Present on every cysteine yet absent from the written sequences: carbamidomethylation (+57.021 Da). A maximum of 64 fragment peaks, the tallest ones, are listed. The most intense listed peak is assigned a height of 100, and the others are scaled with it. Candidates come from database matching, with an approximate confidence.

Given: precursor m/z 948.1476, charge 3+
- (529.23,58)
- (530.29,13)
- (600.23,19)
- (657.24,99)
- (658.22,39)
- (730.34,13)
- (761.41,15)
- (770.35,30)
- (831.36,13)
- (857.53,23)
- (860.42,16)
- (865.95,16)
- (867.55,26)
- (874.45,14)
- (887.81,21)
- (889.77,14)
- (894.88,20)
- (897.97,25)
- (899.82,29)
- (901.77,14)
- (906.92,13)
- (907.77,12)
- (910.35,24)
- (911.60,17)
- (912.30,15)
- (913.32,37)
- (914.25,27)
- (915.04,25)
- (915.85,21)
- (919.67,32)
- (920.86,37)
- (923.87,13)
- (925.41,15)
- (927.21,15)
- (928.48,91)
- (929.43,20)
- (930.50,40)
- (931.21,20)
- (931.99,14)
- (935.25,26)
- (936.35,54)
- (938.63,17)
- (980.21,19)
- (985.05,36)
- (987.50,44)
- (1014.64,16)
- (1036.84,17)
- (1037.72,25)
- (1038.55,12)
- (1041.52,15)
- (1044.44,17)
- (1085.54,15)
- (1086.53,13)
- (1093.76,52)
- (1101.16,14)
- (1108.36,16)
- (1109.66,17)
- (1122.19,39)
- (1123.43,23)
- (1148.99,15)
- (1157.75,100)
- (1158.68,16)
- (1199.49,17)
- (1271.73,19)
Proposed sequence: LQDAGYIIIGNIGDQWSDILGAPEGAR
Confidence: 90%
Alternative assignments: none
Modifications: none; Molecular formula: C126H196N34O41; Calculated monoisotopic mass: 2841.4297 Da; Error: -3.1 ppm; Bond coverage: 9 of 26; Precursor neutral mass: 2841.421 Da; Order not shown by the fragments: L1-I7, N11-W16, S17-I19, P23-R27
Explained peaks: y5 at 529.23, y5 isotope at 530.29, y6 at 600.23, y7 at 657.24, y7 isotope at 658.22, b7 at 761.41, y8 at 770.35, b8 at 874.45, y17(2+) at 899.82, y18(2+) at 928.48, y19(2+) at 985.05, b9 at 987.50, y20(2+) at 1041.52, b10 at 1044.44, y11 at 1085.54, y11 isotope at 1086.53, b20(2+) at 1093.76, b21(2+) at 1122.19, b22(2+) at 1157.75, b12 or y12 at 1271.73

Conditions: Protease: trypsin. Spectra were acquired by CID fragmentation. Low-resolution MS/MS; allow 0.5 m/z on fragment masses.